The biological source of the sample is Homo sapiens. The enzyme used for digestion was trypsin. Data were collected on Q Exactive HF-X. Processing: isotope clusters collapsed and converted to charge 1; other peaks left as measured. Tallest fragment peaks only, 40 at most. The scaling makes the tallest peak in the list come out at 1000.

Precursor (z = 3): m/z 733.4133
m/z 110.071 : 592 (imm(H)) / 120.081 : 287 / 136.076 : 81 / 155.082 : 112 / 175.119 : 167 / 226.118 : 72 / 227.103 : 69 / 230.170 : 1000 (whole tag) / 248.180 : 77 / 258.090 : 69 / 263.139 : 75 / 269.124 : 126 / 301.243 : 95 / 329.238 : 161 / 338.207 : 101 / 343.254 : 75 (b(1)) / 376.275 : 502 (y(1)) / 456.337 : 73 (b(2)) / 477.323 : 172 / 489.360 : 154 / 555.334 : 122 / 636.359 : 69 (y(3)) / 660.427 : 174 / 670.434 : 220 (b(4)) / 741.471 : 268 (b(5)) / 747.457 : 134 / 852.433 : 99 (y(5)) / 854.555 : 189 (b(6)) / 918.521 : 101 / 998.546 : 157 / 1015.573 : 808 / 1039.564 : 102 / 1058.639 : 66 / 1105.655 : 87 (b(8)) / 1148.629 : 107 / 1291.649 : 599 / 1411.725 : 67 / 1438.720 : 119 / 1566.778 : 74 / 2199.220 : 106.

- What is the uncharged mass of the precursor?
  2197.218 Da, calculated as (m/z − 1.00728) × 3.

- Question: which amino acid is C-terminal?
  Lysine, written K.

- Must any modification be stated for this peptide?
  Yes, the peptide carries a TMT 6/10/11-plex tag on the N-terminus and a TMT 6/10/11-plex tag on K15.

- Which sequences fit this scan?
  [+229.1629]-LLVDAIHNQLTDMEK[+229.1629] (prob. 0.99)

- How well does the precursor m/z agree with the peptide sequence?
  -0.1 ppm, based on a calculated m/z of 733.4134.